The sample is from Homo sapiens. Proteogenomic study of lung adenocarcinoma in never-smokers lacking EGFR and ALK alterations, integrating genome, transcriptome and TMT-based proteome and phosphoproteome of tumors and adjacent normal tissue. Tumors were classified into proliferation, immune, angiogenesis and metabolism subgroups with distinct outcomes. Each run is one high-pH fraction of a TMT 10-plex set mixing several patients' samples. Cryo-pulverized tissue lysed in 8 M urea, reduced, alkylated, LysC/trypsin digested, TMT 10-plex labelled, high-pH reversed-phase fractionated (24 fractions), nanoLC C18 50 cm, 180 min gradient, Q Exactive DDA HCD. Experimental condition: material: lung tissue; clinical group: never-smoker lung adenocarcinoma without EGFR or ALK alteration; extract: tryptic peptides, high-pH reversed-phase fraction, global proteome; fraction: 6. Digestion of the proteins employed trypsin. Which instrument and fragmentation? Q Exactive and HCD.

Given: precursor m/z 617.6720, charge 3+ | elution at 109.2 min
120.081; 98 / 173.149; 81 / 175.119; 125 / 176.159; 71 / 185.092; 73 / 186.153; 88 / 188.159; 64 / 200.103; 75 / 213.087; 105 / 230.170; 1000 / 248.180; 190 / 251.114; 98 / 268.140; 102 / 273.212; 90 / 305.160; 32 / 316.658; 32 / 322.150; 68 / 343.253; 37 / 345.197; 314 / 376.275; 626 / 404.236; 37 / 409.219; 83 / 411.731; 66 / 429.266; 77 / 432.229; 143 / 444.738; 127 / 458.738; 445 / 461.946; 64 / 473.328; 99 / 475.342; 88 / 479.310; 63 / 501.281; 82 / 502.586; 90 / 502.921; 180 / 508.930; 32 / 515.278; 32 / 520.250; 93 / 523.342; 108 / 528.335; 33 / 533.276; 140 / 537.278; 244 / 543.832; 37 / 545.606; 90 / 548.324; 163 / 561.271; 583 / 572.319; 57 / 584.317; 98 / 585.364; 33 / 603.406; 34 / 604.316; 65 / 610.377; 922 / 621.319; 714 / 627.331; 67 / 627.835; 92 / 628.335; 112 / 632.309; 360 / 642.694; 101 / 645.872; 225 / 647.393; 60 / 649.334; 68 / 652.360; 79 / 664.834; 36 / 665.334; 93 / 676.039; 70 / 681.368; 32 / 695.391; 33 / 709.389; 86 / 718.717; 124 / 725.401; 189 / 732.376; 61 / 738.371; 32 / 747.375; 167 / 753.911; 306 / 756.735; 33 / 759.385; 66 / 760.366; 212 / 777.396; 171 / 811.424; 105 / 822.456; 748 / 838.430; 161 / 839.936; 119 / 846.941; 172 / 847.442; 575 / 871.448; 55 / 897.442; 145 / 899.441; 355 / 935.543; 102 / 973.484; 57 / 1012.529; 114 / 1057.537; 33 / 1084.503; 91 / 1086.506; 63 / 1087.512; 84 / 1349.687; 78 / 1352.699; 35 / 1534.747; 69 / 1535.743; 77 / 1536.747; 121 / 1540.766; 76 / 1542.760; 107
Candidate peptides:
1. (+229.16)-DSEAQRLPDSFK(+229.16) (prob. 0.99)
Modifications: a TMT 6/10/11-plex tag on the N-terminus and a TMT 6/10/11-plex tag on K12
Precursor error: +0.1 ppm
Bond coverage: 11 of 11
Species: Homo sapiens
Neutral mass: 1849.994 Da
Order not fixed by the main ion series: none
Fragment annotation: 376.275 -> y1, 523.342 -> y2, 610.377 -> y3, 725.401 -> y4, 822.456 -> y5, 411.731 -> y5++, 935.543 -> y6, 645.872 -> y9++, 753.911 -> y11++, 345.197 -> b1, 432.229 -> b2, 561.271 -> b3, 632.309 -> b4, 760.366 -> b5, 458.738 -> b6++, 515.278 -> b7++, 621.319 -> b9++, 664.834 -> b10++, 738.371 -> b11++, 899.441 -> b6-NH3, 1012.529 -> b7-NH3, 404.236 -> a2, 533.276 -> a3, 604.316 -> a4, 732.376 -> a5, 185.092 -> internal-PD-CO, 200.103 -> internal-AQ, 213.087 -> internal-PD, 120.081 -> imm. F, 230.170 -> tag ion